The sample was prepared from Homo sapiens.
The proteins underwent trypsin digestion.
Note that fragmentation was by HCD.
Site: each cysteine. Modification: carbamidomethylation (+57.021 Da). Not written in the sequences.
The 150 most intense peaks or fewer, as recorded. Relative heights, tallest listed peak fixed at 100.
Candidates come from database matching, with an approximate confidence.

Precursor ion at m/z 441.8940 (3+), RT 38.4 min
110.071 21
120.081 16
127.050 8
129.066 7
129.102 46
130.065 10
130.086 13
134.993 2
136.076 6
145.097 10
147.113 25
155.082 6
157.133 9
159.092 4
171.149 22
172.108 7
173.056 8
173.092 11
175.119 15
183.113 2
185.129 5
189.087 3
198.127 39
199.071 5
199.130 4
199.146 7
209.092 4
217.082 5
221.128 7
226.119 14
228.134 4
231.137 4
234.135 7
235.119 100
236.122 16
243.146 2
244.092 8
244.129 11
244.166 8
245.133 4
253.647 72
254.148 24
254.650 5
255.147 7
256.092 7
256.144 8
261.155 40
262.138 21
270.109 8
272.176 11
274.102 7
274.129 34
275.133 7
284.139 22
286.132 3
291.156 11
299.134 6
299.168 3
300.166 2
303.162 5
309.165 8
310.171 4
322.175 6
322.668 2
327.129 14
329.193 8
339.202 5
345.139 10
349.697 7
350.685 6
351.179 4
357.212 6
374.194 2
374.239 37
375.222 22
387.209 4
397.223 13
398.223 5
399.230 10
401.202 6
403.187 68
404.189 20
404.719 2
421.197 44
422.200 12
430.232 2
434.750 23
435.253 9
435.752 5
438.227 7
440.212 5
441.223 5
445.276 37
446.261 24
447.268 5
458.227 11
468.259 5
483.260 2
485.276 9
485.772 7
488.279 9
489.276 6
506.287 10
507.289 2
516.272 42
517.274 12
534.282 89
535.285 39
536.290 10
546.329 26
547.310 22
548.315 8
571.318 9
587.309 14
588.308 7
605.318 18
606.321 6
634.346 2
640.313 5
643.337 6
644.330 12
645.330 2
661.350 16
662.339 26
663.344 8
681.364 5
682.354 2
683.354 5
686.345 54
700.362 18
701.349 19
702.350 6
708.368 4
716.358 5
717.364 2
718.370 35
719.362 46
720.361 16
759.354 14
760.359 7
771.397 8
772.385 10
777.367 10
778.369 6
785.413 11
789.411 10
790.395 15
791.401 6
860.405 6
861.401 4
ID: HPWIAGDTALNK via the M+1 peak, fair; or HPWIAGDTALN[Deamidated]K, speculative
Organism: Homo sapiens
Measured neutral mass: 1322.660 Da (M+1 peak)
Peak assignments (top candidate):
| m/z | ion |
|---|---|
| 147.113 | y1 +K |
| 261.155 | y2 +N |
| 374.239 | y3 +L |
| 445.276 | y4 +A |
| 546.329 | y5 +T |
| 661.350 | y6 +D |
| 718.370 | y7 +G |
| 789.411 | y8 +A |
| 235.119 | b2 +HP |
| 421.197 | b3 +W |
| 534.282 | b4 +I |
| 605.318 | b5 +A |
| 303.162 | b5 2+ |
| 662.339 | b6 +G |
| 777.367 | b7 +D |
| 129.102 | y1-H2O |
| 130.086 | y1-NH3 |
| 243.146 | y2-H2O |
| 244.129 | y2-NH3 |
| 357.212 | y3-NH3 |
| 643.337 | y6-H2O |
| 322.175 | y6-H2O 2+ |
| 700.362 | y7-H2O |
| 701.349 | y7-NH3 |
| 350.685 | y7-H2O 2+ |
| 351.179 | y7-NH3 2+ |
| 771.397 | y8-H2O |
| 772.385 | y8-NH3 |
| 403.187 | b3-H2O |
| 516.272 | b4-H2O |
| 587.309 | b5-H2O |
| 644.330 | b6-H2O |
| 322.668 | b6-H2O 2+ |
| 759.354 | b7-H2O |
| 860.405 | b8-H2O |
| 506.287 | a4 |
| 634.346 | a6 |
| 129.066 | int(AG) |
| 145.097 | int(TA-CO) |
| 155.082 | int(TA-H2O) |
| 157.133 | int(IA-CO) |
| 173.056 | int(GD) |
| 173.092 | int(TA) |
| 185.129 | int(IA) |
| 189.087 | int(DT-CO) |
| 199.071 | int(DT-H2O) |
| 217.082 | int(DT) |
| 228.134 | int(LN) |
| 244.092 | int(AGD) |
| 256.092 | int(GDT-H2O) |
| 256.144 | int(PW-CO) |
| 274.102 | int(GDT) |
| 284.139 | int(PW) |
| 345.139 | int(AGDT) |
| 397.223 | int(PWI) |
| 401.202 | int(DTAL) |
| 468.259 | int(PWIA) |
| 640.313 | int(PWIAGD) |
| 110.071 | H immonium |
| 159.092 | W immonium |
| 236.122 | b2 isotope |
| 245.133 | y2-NH3 isotope |
| 398.223 | int(PWI) isotope |
| 404.189 | b3-H2O isotope |
| 422.200 | b3 isotope |
| 507.289 | a4 isotope |
| 517.274 | b4-H2O isotope |
| 535.285 | b4 isotope |
| 536.290 | b4 2nd isotope |
| 588.308 | b5-H2O isotope |
| 606.321 | b5 isotope |
| 645.330 | b6-H2O isotope |
| 663.344 | b6 isotope |
| 702.350 | y7-NH3 isotope |
| 760.359 | b7-H2O isotope |
| 778.369 | b7 isotope |
| 861.401 | b8-H2O isotope |